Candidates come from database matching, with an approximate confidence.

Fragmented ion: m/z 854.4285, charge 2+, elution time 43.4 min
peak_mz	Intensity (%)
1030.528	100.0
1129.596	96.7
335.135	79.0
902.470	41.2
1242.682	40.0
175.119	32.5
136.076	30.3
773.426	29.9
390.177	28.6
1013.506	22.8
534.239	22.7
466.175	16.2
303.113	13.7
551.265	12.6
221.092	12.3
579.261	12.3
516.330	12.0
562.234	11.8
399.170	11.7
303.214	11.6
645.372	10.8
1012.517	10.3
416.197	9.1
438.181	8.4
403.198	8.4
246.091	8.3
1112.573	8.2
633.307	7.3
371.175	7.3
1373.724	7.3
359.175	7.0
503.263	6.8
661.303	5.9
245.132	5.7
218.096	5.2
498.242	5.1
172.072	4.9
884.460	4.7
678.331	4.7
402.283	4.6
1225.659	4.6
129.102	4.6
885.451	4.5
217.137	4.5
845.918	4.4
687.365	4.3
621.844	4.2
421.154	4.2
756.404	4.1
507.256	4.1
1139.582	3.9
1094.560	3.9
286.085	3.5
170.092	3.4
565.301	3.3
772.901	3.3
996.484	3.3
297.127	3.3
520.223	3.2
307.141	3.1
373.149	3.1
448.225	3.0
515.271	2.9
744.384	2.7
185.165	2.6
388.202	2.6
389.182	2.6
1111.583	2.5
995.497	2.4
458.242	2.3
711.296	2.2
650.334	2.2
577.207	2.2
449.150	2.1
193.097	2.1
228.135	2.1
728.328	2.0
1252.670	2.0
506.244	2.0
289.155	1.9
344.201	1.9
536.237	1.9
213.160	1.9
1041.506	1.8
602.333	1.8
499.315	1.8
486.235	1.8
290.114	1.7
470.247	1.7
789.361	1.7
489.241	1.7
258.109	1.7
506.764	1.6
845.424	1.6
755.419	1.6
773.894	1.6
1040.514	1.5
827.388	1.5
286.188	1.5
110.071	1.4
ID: YGNMLVQEQENVKR
Conf.: 99%
PTMs: none | Calculated monoisotopic mass: 1706.8410 Da | Precursor error: +0.8 ppm | Intensity explained: 81% | Cleavages seen: 13 of 13 | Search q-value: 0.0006 | Observed mass: 1706.842 Da | Peptide ends: one end was not made by the enzyme
Explained peaks: immonium Y (136.076), internal GN (172.072), y1 (175.119), internal LV-CO (185.165), a2 (193.097), internal LV (213.160), internal ML-CO (217.137), internal NM-CO (218.096), b2 (221.092), internal VQ (228.135), internal ML (245.132), internal NM (246.091), internal QE (258.109), y2-NH3 (286.188), internal GNM (303.113), y2 (303.214), a3 (307.141), b3 (335.135), internal MLV (344.201), internal NML (359.175), y3 (402.283), internal GNML (416.197), a4 (438.181), b4-NH3 (449.150), internal NMLV (458.242), b4 (466.175), y8-H2O^2+ (506.764), y8-NH3^2+ (507.256), y4 (516.330), a5 (551.265), b5-NH3 (562.234), y9^2+ (565.301), b5 (579.261), y10^2+ (621.844), y5 (645.372), a6 (650.334), b6-NH3 (661.303), b6 (678.331), y11^2+ (687.365), y12^2+ (744.384), y6-H2O (755.419), y6-NH3 (756.404), y13^2+ (772.901), y6 (773.426), b7-NH3 (789.361), precursor-H2O^2+ (845.424), precursor-NH3^2+ (845.918), y7-H2O (884.460), y7-NH3 (885.451), y7 (902.470), y8-H2O (1012.517), y8-NH3 (1013.506), y8 (1030.528), y9-H2O (1111.583), y9-NH3 (1112.573), y9 (1129.596), y10-NH3 (1225.659), y10 (1242.682), y11 (1373.724)

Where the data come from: Protease: trypsin. These are HCD spectra.